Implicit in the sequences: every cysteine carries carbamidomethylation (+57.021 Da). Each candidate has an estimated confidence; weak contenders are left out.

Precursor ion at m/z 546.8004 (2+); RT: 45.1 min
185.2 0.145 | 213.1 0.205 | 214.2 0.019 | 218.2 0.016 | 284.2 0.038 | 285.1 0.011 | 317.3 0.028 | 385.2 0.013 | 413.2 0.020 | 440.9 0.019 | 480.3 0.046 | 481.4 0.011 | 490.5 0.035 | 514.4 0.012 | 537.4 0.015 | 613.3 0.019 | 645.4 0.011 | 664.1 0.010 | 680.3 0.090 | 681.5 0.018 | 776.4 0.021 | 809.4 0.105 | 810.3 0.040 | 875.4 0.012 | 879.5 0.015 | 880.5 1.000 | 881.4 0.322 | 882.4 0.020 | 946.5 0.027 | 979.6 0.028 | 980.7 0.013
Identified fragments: [(880.5, "y8"), (881.4, "y8 M+1"), (213.1, "b2"), (185.2, "a2"), (809.4, "y7"), (680.3, "y6"), (480.3, "y4"), (810.3, "y7 M+1"), (284.2, "b3"), (490.5, "y9(2+)"), (317.3, "y3"), (979.6, "y9"), (946.5, "b9"), (776.4, "b7"), (413.2, "b4"), (681.5, "y6 M+1"), (980.7, "y9 M+1"), (481.4, "y4 M+1")]
Leading candidate: IVAEEAYVAK
Conf.: 99%
Could also be: none close
Monoisotopic mass: 1091.5863 Da | Error: -0.0 ppm | Share of listed intensity explained: 92% | Bond coverage: 7 of 9 | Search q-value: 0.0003 | Source protein: Branched-chain amino acid transport system substrate-binding protein (HNR31_002564, A0A7V9Z872) | Residues: 215-224 | Species: Thermaerobacillus caldiproteolyticus | Stretches of unproven order: E5-A6, V8-A9

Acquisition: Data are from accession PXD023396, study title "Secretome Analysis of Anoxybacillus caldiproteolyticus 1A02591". The sample was obtained from Thermaerobacillus caldiproteolyticus. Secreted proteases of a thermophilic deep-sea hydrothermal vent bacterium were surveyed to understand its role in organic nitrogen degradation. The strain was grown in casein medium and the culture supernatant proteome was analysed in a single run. Sample conditions: strain: 1A02591; material: culture supernatant (secretome); medium: casein medium (0.3% casein, 0.2% yeast extract, artificial seawater, pH 7.5); time: 12 h growth at 55°C; extract: TCA/acetone precipitated proteins, trypsin digest; genome: JAEILW000000000. Peptides were produced with trypsin as the protease. The measurements used LTQ Orbitrap Elite as the mass spectrometer and CID for fragmentation. Fragment m/z values are accurate only to about 0.5.